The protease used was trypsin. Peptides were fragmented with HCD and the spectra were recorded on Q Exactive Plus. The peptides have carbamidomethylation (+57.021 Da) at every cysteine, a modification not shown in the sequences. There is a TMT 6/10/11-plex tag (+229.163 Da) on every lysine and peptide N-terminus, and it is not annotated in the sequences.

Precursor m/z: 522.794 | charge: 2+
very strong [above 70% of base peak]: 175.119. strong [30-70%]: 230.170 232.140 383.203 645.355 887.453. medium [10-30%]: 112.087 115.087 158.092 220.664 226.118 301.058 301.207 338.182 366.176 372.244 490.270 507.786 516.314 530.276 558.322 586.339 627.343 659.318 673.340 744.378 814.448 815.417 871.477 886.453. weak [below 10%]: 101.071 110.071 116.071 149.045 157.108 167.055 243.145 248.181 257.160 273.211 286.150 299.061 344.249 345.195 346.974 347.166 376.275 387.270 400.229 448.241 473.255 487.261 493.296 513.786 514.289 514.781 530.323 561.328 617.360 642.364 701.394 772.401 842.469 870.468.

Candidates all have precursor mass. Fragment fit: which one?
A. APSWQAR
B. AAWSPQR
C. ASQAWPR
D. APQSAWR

B, which is AAWSPQR. The b and y ion matches total 4 for A, 10 for B, 4 for C and 4 for D.

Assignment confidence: 0.99
Matched peaks:
  101.07 Imm-Q
  112.09 Imm-R-NH3
  157.11 y1-H2O
  158.09 y1-NH3
  175.12 y1
  226.12 int PQ
  230.17 cleaved tag
  273.21 a1
  286.15 y2-NH3
  301.21 b1
  344.25 a2
  372.24 b2
  383.20 y3-NH3
  400.23 y3
  487.26 y4
  513.79 p-H2O^2+
  514.29 p-H2O^2+ M+1
  530.32 a3
  558.32 b3
  617.36 a4
  627.34 b4-H2O
  645.36 b4
  673.34 y5
  744.38 y6
  842.47 a6
  870.47 b6
Probable co-eluting peptide: NADELVR (2+), giving y3 387.27, y4 516.31, b3 530.28, b4 659.32, b5 772.40, b6 871.48